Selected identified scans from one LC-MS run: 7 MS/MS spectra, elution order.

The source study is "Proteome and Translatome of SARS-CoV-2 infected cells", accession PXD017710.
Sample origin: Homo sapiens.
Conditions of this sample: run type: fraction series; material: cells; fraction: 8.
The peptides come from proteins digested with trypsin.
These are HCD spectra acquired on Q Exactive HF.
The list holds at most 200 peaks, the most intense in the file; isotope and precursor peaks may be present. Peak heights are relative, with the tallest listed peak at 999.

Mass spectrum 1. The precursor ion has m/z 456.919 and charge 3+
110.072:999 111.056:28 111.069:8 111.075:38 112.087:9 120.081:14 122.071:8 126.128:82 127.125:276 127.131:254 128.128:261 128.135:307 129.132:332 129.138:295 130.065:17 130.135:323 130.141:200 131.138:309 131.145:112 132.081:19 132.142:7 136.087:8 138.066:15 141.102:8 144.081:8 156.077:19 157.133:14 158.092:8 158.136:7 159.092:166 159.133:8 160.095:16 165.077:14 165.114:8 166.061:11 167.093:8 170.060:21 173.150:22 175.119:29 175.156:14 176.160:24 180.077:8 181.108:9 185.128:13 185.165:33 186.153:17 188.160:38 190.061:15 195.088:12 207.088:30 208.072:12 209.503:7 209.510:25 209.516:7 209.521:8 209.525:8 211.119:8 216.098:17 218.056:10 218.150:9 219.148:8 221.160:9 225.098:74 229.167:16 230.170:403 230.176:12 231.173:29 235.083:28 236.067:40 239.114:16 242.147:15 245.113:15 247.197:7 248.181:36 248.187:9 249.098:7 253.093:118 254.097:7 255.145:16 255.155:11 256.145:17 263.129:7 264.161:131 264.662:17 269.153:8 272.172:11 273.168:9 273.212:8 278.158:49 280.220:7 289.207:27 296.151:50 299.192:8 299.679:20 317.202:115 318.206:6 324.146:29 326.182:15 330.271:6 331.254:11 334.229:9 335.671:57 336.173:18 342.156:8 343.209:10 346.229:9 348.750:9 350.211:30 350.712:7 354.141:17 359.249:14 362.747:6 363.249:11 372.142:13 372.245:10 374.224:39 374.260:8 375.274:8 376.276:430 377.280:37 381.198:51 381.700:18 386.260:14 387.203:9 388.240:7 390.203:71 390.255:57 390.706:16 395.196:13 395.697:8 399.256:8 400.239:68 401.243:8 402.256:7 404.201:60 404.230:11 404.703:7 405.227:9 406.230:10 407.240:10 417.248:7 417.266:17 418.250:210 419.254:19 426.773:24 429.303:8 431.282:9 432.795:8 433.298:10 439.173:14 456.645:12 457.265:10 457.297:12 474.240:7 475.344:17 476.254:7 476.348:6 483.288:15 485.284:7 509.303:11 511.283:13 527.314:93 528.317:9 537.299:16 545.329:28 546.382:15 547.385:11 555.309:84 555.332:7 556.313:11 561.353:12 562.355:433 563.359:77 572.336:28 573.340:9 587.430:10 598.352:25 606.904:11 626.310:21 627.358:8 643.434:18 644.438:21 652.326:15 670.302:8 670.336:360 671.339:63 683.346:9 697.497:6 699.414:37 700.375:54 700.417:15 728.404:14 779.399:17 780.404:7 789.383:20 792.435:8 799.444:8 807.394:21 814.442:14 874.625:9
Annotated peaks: H immonium (110.072) | y2 (562.355) | y1 (376.276) | tag ion (230.170) | b4 (670.336) | tag reporter (129.132) | tag reporter (130.135) | tag reporter (131.138) | tag reporter (128.135) | tag reporter (129.138) | tag reporter (127.125) | tag reporter (128.128) | tag reporter (127.131) | b2 (418.250) | tag reporter (130.141) | W immonium (159.092) | int HD (253.093) | b1 (317.202) | tag reporter (131.145) | a3 (527.314) | b3 (555.309) | tag reporter (126.128) | y2 13C (563.359) | int HD-CO (225.098) | b2-H2O (400.239) | b4 13C (671.339) | b5²⁺ (404.201) | a2 (390.255) | b4²⁺ (335.671) | int HW-CO (296.151) | b3²⁺ (278.158) | H immonium 13C (111.075) | y3 (699.414) | y1 13C (377.280) | y3²⁺ (350.211) | int HW (324.146) | tag ion 13C (231.173) | y2-NH3 (545.329) | a1 (289.207) | b5 (807.394) | b5-H2O (789.383) | b2 13C (419.254) | b4²⁺ 13C (336.173) | int THD (354.141) | a5 (779.399) | int TH (239.114) | b3-H2O (537.299) | W immonium 13C (160.095) | y3 13C (700.417) | b4-H2O (652.326) | y1-NH3 (359.249) | int DHW (439.173) | y4 (814.442) | b5-H2O²⁺ (395.196) | b3 13C (556.313) | y2-NH3²⁺ (273.168) | a3 13C (528.317) | b3-H2O²⁺ (269.153) | b2-H2O 13C (401.243) | b5-H2O²⁺ 13C (395.697) | int TH-CO (211.119) | tag reporter 13C (132.142) | int HD 13C (254.097) | y5²⁺ (476.254) | a5 13C (780.404) | y3²⁺ 13C (350.712) | b5²⁺ 13C (404.703) | b1 13C (318.206)
Top hit: (tmt)-STHDHWK(tmt)
Assignment confidence: confident, 99%

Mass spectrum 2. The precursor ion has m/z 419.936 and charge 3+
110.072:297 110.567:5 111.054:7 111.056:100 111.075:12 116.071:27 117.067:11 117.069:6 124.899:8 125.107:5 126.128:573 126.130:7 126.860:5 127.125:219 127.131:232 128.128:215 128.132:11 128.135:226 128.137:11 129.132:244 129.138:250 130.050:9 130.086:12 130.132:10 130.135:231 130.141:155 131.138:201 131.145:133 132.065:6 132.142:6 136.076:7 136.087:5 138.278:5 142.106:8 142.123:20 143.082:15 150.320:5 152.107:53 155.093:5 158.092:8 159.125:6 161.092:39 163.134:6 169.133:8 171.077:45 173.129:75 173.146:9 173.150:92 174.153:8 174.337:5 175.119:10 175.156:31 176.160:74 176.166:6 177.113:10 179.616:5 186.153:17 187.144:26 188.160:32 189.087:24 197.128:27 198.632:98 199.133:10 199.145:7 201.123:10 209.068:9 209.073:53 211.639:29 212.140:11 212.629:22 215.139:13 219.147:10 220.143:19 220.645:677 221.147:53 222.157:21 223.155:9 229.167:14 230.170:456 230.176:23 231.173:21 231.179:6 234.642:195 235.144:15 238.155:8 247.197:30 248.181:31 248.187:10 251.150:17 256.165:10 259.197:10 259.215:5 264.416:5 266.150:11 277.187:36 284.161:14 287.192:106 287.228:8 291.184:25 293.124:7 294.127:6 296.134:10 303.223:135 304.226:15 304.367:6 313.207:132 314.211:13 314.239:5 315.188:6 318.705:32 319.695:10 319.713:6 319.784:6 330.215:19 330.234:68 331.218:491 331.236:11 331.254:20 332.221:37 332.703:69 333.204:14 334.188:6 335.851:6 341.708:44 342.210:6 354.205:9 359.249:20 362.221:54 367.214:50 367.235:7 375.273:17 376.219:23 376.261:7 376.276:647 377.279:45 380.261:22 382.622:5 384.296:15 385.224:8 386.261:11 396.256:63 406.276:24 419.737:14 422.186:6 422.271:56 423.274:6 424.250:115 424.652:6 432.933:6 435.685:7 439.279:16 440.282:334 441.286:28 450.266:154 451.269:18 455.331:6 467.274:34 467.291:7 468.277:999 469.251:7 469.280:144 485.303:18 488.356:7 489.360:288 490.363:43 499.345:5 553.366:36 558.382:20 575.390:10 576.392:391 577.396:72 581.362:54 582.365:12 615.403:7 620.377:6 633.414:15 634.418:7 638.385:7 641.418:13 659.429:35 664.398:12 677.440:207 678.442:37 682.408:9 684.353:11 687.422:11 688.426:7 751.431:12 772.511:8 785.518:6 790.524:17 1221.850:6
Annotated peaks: b2 (468.277) | y1 (376.276) | tag reporter (126.128) | b1 (331.218) | tag ion (230.170) | y3 (576.392) | a2 (440.282) | H immonium (110.072) | y2 (489.360) | tag reporter (129.138) | tag reporter (129.132) | tag reporter (127.131) | tag reporter (130.135) | tag reporter (128.135) | tag reporter (127.125) | tag reporter (128.128) | y4 (677.440) | tag reporter (131.138) | b2²⁺ (234.642) | tag reporter (130.141) | b2-H2O (450.266) | b2 13C (469.280) | a1 (303.223) | tag reporter (131.145) | int SL-CO (173.129) | y3 13C (577.396) | b4-H2O²⁺ (332.703) | b3 (581.362) | int TS-H2O (171.077) | y1 13C (377.279) | b4²⁺ (341.708) | y2 13C (490.363) | int TS-CO (161.092) | y4 13C (678.442) | b1 13C (332.221) | a3 (553.366) | y4-H2O (659.429) | a2 13C (441.286) | int LT-H2O (197.128) | int LT-CO (187.144) | b3²⁺ (291.184) | int TS (189.087) | b5-H2O²⁺ (376.219) | tag ion 13C (231.173) | y1-NH3 (359.249) | y3-H2O (558.382) | y4-H2O²⁺ (330.215) | b2-H2O 13C (451.269) | y5 (790.524) | int HL (251.150) | b2²⁺ 13C (235.144) | a1 13C (304.226) | b4-H2O²⁺ 13C (333.204) | int LT (215.139) | b3 13C (582.365) | b5-H2O (751.431) | b4-H2O (664.398) | tag reporter (128.137) | tag reporter (128.132) | int SL (201.123) | tag reporter (130.132) | b4 (682.408) | int HL-CO (223.155) | b5²⁺ (385.224) | y5-H2O (772.511) | tag reporter (126.130) | b4²⁺ 13C (342.210) | tag reporter 13C (132.142)
Top hit: (tmt)-THLTSLK(tmt)
Assignment confidence: confident, 99%

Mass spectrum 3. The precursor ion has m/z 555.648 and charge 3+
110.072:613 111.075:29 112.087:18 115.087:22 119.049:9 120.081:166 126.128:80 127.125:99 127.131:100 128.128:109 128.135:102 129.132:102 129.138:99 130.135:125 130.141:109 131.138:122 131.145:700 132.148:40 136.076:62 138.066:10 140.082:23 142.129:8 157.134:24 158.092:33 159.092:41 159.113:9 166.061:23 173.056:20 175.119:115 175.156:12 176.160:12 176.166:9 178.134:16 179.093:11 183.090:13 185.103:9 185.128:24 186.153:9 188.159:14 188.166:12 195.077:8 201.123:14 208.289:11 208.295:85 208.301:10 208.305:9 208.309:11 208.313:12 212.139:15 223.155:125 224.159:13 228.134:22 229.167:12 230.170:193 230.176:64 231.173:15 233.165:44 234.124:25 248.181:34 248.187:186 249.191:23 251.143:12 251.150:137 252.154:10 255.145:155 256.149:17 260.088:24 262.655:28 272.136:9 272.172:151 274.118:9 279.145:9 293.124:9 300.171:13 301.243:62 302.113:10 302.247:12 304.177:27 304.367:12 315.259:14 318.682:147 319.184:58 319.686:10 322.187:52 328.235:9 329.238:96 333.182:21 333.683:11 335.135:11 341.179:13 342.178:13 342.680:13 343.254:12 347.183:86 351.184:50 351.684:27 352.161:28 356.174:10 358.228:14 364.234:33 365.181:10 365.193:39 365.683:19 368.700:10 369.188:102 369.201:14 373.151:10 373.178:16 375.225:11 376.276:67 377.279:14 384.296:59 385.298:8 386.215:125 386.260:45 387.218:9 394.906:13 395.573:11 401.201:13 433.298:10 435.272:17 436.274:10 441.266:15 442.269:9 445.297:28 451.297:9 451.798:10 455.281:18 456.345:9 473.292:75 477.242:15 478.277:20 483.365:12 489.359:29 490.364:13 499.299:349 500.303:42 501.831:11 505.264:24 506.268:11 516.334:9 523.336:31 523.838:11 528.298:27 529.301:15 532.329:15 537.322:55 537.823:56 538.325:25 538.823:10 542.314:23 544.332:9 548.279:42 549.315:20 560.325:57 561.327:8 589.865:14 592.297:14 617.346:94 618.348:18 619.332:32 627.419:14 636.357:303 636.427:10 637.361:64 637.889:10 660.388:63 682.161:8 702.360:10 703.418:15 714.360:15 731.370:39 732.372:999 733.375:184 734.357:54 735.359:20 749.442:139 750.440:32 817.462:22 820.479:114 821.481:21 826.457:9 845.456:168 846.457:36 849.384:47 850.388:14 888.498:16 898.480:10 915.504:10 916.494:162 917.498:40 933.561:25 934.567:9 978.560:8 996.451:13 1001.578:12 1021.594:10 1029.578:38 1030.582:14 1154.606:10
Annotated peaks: b6 (732.372) | tag reporter (131.145) | H immonium (110.072) | y4 (499.299) | y5 (636.357) | tag ion (230.170) | b6 13C (733.375) | b7 (845.456) | b8 (916.494) | y2-NH3 (255.145) | y2 (272.172) | y5²⁺ (318.682) | y6 (749.442) | int LH (251.150) | int LH-CO (223.155) | y3 (386.215) | tag reporter (130.135) | tag reporter (131.138) | y1 (175.119) | y7 (820.479) | tag reporter (128.128) | tag reporter (130.141) | tag reporter (128.135) | tag reporter (129.132) | y3-NH3 (369.188) | tag reporter (127.131) | tag reporter (129.138) | tag reporter (127.125) | b1 (329.238) | b5 (617.346) | tag reporter (126.128) | b3 (473.292) | y5 13C (637.361) | a1 (301.243) | y5²⁺ 13C (319.184) | b4 (560.325) | int ALH (322.187) | b2 (386.260) | y4 13C (500.303) | b8 13C (917.498) | tag reporter 13C (132.148) | int HIN (365.193) | b9 (1029.578) | b7 13C (846.457) | y1-NH3 (158.092) | int LHI (364.234) | y6 13C (750.440) | y5-NH3 (619.332) | H immonium 13C (111.075) | a3 (445.297) | y8 (933.561) | int IA-CO (157.134) | int IA (185.128) | int SGD (260.088) | b4-H2O (542.314) | int IN (228.134) | a7 (817.462) | y7 13C (821.481) | int GD (173.056) | int LHIN (478.277) | b3-H2O (455.281) | b5 13C (618.348) | R-NH3 immonium (112.087) | y2-NH3 13C (256.149) | int IALH (435.272) | a8 (888.498) | a4 (532.329) | b6-H2O (714.360) | tag ion 13C (231.173) | b9 13C (1030.582) | int LH-CO 13C (224.159) | a9 (1001.578) | a1 13C (302.247) | y6²⁺ (375.225) | int IALH 13C (436.274) | b8-H2O (898.480) | int LH 13C (252.154) | y5²⁺ 13C2 (319.686) | y3 13C (387.218) | y8 13C (934.567) | b4 13C (561.327)
Top hit: (tmt)-VGSSGDIALHINPR
Assignment confidence: confident, 99%

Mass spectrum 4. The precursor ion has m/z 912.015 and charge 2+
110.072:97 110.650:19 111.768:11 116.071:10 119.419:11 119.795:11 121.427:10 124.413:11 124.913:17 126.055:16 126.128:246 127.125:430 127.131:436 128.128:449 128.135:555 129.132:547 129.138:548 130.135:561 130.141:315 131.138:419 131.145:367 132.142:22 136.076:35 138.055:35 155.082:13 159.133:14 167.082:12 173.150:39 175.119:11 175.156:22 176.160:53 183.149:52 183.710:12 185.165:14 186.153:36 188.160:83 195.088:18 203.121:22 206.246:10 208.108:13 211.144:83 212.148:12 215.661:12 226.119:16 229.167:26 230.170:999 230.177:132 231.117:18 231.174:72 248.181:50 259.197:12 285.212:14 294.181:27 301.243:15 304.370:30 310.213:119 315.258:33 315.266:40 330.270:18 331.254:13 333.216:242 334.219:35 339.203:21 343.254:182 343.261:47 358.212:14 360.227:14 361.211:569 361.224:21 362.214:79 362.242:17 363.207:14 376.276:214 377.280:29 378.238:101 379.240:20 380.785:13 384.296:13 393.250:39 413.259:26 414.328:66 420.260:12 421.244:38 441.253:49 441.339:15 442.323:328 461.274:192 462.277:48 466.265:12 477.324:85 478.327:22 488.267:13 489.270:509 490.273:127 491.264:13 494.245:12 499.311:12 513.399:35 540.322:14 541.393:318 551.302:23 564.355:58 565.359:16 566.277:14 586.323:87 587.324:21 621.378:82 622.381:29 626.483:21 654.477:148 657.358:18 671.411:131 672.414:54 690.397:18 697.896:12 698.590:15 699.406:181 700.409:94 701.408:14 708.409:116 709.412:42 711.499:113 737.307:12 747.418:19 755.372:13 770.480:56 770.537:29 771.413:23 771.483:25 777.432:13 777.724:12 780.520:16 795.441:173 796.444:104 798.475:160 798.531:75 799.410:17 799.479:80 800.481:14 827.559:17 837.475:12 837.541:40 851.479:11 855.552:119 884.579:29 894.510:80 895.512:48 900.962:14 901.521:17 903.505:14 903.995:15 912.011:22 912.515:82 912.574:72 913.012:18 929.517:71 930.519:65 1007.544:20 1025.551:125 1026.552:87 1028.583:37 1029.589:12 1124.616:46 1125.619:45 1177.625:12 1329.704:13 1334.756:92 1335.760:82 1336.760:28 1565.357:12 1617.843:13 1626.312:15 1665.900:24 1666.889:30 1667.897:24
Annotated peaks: tag ion (230.170) | b1 (361.211) | tag reporter (130.135) | tag reporter (128.135) | tag reporter (129.138) | tag reporter (129.132) | b2 (489.270) | tag reporter (128.128) | tag reporter (127.131) | tag reporter (127.125) | tag reporter (131.138) | tag reporter (131.145) | tag reporter (130.141) | tag reporter (126.128) | a1 (333.216) | y1 (376.276) | a2 (461.274) | b4 (699.406) | y6 (795.441) | b5 (798.475) | a4 (671.411) | b2 13C (490.273) | y8 (1025.551) | int PLV (310.213) | y5 (708.409) | y6 13C (796.444) | b4 13C (700.409) | y11 (1334.756) | y8 13C (1026.552) | b3 (586.323) | y2 (477.324) | int PL (211.144) | y11 13C (1335.760) | y4 (621.378) | y7 (894.510) | b5 13C (799.479) | b1 13C (362.214) | tag ion 13C (231.174) | b6 (929.517) | b6 13C (930.519) | y3 (564.355) | a5 (770.480) | a4 13C (672.414) | int PL-CO (183.149) | int PLVM (441.253) | a2 13C (462.277) | y7 13C (895.512) | y9 (1124.616) | y9 13C (1125.619) | y5 13C (709.412) | b7 (1028.583) | a1 13C (334.219) | y1 13C (377.280) | y4 13C (622.381) | y11 13C2 (1336.760) | a5 13C (771.483) | y2 13C (478.327) | int VM-CO (203.121) | parent²⁺ (912.011) | tag reporter 13C (132.142) | int QPL (339.203) | b3 13C (587.324) | y8-H2O (1007.544) | y5-H2O (690.397) | int VM (231.117) | a6 (901.521) | int QP (226.119) | y3 13C (565.359) | b5 13C2 (800.481) | b4 13C2 (701.408) | parent-NH3²⁺ (903.505) | int PLVMV (540.322) | y6-H2O (777.432) | b7 13C (1029.589) | int PL 13C (212.148)
Top hit: (tmt)-MQPLVMVSSGSTK(tmt)
Assignment confidence: confident, 99%

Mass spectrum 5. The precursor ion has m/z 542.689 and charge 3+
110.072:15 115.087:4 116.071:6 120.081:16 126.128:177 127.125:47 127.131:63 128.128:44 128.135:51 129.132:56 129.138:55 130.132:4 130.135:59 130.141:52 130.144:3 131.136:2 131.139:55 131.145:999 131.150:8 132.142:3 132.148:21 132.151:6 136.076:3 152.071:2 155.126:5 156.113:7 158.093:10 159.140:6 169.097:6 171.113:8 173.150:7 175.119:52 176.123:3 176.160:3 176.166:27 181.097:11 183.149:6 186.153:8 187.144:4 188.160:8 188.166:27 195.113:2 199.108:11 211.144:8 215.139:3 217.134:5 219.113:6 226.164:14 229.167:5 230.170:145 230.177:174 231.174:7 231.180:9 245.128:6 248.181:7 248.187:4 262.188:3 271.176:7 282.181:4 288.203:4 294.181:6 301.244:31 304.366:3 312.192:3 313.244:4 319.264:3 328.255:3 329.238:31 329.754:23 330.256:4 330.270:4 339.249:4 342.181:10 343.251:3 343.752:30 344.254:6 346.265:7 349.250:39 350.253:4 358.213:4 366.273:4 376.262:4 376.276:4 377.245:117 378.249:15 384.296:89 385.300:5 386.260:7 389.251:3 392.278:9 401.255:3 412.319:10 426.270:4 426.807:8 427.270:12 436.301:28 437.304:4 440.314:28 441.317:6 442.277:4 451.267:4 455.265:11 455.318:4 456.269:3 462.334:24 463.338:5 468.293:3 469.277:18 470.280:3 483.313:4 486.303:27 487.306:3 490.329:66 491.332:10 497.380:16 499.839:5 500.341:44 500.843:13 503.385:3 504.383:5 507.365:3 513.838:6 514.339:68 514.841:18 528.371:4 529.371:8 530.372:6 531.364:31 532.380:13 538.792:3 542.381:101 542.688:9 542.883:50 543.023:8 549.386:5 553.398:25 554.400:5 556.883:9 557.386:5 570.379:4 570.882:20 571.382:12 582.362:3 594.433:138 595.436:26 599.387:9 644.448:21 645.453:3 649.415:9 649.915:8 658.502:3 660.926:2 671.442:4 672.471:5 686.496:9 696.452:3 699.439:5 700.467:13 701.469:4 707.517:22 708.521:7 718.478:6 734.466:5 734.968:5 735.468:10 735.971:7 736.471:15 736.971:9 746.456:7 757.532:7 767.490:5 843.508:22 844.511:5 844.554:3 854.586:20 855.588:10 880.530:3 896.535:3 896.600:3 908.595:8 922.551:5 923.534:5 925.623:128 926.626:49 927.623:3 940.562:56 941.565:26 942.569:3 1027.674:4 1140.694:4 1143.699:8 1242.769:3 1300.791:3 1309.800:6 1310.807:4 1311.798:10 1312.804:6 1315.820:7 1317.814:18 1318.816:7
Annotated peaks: tag reporter (131.145) | tag reporter (126.128) | tag ion (230.170) | b5²⁺ (514.339) | tag reporter (127.131) | tag reporter (130.135) | tag reporter (129.132) | y8 (940.562) | tag reporter (131.139) | tag reporter (129.138) | tag reporter (130.141) | y1 (175.119) | tag reporter (128.135) | tag reporter (127.125) | tag reporter (128.128) | b1 (329.238) | a1 (301.244) | b2²⁺ (343.752) | y4 (486.303) | y8 13C (941.565) | y7 (843.508) | tag reporter 13C (132.148) | b6²⁺ (570.882) | y4-NH3 (469.277) | b5²⁺ 13C (514.841) | F immonium (120.081) | b6²⁺ 13C (571.382) | int PPFI (455.265) | int PPF (342.181) | y1-NH3 (158.093) | y9²⁺ (649.415) | y5 (599.387) | b3²⁺ (392.278) | b2 (686.496) | parent³⁺ (542.688) | y9²⁺ 13C (649.915) | tag reporter (131.150) | parent³⁺ 13C (543.023) | tag ion 13C (231.174) | y6 (746.456) | y2-NH3 (271.176) | b2²⁺ 13C (344.254) | int IPT-H2O (294.181) | y8-H2O (922.551) | int K(tmt)PPF (699.439) | y8-NH3 (923.534) | y7 13C (844.511) | y2 (288.203) | tag reporter (130.132) | b5 (1027.674) | int PFI (358.213) | tag reporter 13C (132.142) | tag reporter (130.144) | int IPT (312.192) | y4 13C (487.306) | int PPFI 13C (456.269) | y1 13C (176.123) | y4-H2O (468.293) | a2 (658.502) | y5-NH3 (582.362) | y8 13C2 (942.569) | y4-NH3 13C (470.280) | y3 (389.251) | b8-H2O²⁺ (660.926) | tag reporter (131.136)
Top hit: (tmt)-VK(tmt)PPFIPTIR
Assignment confidence: confident, 99%

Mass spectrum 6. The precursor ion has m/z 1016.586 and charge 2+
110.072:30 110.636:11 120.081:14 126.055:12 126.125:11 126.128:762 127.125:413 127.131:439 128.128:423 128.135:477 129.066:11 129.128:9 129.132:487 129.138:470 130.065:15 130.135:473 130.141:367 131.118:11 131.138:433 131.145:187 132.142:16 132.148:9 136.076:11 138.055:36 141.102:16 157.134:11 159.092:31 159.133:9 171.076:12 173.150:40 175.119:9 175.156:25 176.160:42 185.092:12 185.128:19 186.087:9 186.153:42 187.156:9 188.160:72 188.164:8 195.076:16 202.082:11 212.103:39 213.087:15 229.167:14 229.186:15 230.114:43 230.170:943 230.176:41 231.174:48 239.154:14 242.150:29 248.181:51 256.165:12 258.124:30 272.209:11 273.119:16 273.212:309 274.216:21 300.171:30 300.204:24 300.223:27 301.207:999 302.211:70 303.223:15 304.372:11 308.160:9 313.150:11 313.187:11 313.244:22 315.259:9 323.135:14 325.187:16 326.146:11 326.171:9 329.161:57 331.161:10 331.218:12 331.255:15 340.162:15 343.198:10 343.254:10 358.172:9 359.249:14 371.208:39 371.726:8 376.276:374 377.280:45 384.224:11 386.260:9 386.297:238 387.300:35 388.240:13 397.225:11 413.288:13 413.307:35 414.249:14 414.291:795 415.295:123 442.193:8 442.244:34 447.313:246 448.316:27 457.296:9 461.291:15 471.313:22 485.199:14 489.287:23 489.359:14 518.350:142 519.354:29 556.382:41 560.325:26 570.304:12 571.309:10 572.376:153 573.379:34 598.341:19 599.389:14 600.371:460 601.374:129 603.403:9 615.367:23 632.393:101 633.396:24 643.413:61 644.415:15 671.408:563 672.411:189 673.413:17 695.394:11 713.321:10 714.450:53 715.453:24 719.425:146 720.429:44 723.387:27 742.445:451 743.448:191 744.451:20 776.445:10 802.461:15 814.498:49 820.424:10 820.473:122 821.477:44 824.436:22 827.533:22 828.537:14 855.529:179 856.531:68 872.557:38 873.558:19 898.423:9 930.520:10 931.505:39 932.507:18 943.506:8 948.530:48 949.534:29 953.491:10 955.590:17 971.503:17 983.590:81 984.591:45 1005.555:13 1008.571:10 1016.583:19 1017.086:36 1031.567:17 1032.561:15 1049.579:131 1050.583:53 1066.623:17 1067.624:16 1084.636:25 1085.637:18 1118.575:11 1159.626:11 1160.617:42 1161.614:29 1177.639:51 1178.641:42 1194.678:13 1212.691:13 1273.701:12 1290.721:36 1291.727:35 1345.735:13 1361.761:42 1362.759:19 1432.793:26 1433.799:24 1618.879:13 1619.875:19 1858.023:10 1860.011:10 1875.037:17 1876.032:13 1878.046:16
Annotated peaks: b1 (301.207) | tag ion (230.170) | b2 (414.291) | tag reporter (126.128) | b4 (671.408) | tag reporter (129.132) | tag reporter (128.135) | tag reporter (130.135) | tag reporter (129.138) | b3 (600.371) | b5 (742.445) | tag reporter (127.131) | tag reporter (131.138) | tag reporter (128.128) | tag reporter (127.125) | y1 (376.276) | tag reporter (130.141) | a1 (273.212) | y2 (447.313) | a2 (386.297) | b5 13C (743.448) | b4 13C (672.411) | tag reporter (131.145) | b6 (855.529) | a3 (572.376) | y5 (719.425) | y3 (518.350) | y8 (1049.579) | b3 13C (601.374) | b2 13C (415.295) | y6 (820.473) | y4 (632.393) | b7 (983.590) | b1 13C (302.211) | b6 13C (856.531) | a4 (643.413) | int WAA (329.161) | a5 (714.450) | y8 13C (1050.583) | y9 (1177.639) | y7 (948.530) | tag ion 13C (231.174) | b7 13C (984.591) | y1 13C (377.280) | y5 13C (720.429) | y6 13C (821.477) | int QT (230.114) | y11 (1361.761) | y9-NH3 (1160.617) | y9 13C (1178.641) | int QT-H2O (212.103) | int IWA (371.208) | y7-NH3 (931.505) | y10 (1290.721) | parent²⁺ 13C (1017.086) | y10 13C (1291.727) | a2 13C (387.300) | int IWAA (442.244) | a3 13C (573.379) | W immonium (159.092) | int IW (300.171) | int WA (258.124) | y3 13C (519.354) | y7 13C (949.534) | int LQ (242.150) | y9-NH3 13C (1161.614) | y2 13C (448.316) | y12 (1432.793) | b8 (1084.636) | a5 13C (715.453) | y12 13C (1433.799) | y4 13C (633.396) | y4-NH3 (615.367) | a6 (827.533) | a1 13C (274.216) | b5 13C2 (744.451) | parent²⁺ (1016.583) | int AL (185.128) | y11 13C (1362.759) | y13 13C (1619.875) | y7-NH3 13C (932.507) | b8 13C (1085.637) | a7 (955.590) | b8-H2O (1066.623) | b4 13C2 (673.413) | y8-H2O (1031.567) | b8-H2O 13C (1067.624) | int LQT-H2O (325.187) | int SNA (273.119) | tag reporter 13C (132.142) | a4 13C (644.415) | y8-H2O 13C (1032.561) | y6-H2O (802.461) | int QTQ-H2O (340.162) | a6 13C (828.537) | y1-NH3 (359.249) | b9-H2O (1194.678) | y13 (1618.879) | b9 (1212.691) | y10-NH3 (1273.701) | int AAL (256.165) | int AALQ (384.224) | int SN (202.082) | int TQT-H2O (313.150) | tag reporter (126.125) | int AL-CO (157.134) | y9-H2O (1159.626) | int ALQ (313.187) | int LQT (343.198) | int TQT (331.161) | y7-H2O (930.520) | int NA (186.087) | int QTQ (358.172) | tag reporter 13C (132.148) | tag reporter (129.128)
Top hit: (tmt)-AIWAALQTQTSNAAK(tmt)
Assignment confidence: confident, 99%

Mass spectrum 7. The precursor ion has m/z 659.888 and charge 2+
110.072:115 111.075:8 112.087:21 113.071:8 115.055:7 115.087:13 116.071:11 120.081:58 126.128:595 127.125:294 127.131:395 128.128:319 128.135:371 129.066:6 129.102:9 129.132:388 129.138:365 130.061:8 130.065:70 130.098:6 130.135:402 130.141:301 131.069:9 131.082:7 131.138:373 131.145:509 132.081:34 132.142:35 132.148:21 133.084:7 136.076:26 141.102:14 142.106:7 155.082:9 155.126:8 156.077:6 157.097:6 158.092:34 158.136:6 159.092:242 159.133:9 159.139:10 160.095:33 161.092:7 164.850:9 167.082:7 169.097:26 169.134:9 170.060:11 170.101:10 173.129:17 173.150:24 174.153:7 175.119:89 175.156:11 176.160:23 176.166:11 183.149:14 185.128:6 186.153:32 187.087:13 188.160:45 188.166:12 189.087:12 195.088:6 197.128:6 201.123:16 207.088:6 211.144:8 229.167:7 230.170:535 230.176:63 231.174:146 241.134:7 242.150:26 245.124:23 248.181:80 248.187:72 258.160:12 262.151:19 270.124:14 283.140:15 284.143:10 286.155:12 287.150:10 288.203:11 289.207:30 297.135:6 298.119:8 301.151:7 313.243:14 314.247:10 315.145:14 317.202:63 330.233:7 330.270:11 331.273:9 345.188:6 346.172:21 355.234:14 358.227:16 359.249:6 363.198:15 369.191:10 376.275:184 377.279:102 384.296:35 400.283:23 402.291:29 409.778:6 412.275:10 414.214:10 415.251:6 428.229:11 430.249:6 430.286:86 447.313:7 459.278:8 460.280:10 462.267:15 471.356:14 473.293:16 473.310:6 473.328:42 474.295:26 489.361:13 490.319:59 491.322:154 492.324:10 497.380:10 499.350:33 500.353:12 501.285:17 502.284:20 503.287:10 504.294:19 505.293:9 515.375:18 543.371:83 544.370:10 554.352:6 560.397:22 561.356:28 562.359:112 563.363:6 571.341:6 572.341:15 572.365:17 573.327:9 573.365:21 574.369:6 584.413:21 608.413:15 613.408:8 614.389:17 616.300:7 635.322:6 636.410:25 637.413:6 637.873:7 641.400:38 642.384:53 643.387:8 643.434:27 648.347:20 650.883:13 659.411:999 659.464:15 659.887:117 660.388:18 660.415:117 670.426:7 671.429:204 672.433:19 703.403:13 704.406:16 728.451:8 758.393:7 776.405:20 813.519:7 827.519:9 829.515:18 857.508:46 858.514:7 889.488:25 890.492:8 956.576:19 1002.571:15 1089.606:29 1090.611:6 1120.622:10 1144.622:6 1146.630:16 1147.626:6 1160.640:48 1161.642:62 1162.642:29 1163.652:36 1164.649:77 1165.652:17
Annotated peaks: tag reporter (126.128) | tag ion (230.170) | tag reporter (131.145) | tag reporter (130.135) | tag reporter (127.131) | tag reporter (129.132) | tag reporter (131.138) | tag reporter (128.135) | tag reporter (129.138) | tag reporter (128.128) | tag reporter (130.141) | tag reporter (127.125) | W immonium (159.092) | b4 (671.429) | tag ion 13C (231.174) | parent²⁺ (659.887) | y1 (175.119) | b2 (430.286) | b3 (543.371) | b1 (317.202) | b5 (857.508) | tag reporter 13C (132.142) | y1-NH3 (158.092) | W immonium 13C (160.095) | a1 (289.207) | a2 (402.291) | a4 (643.434) | y7 (889.488) | y2-NH3 (245.124) | tag reporter 13C (132.148) | y3-NH3 (346.172) | R-NH3 immonium (112.087) | y5 (648.347) | y6 (776.405) | y2 (262.151) | b6 (956.576) | b4 13C (672.433) | parent²⁺ 13C (660.388) | a5 (829.515) | a3 (515.375) | y3 (363.198) | y8 (1002.571) | y4 (462.267) | int LLQ (355.234) | parent-H2O²⁺ (650.883) | int LQW (428.229) | int QWV (414.214) | b2-H2O (412.275) | b3 13C (544.370) | y7 13C (890.492) | b5 13C (858.514) | y6-H2O (758.393) | y3-H2O (345.188)
Top hit: (tmt)-SLLQWVTSR
Assignment confidence: confident, 99%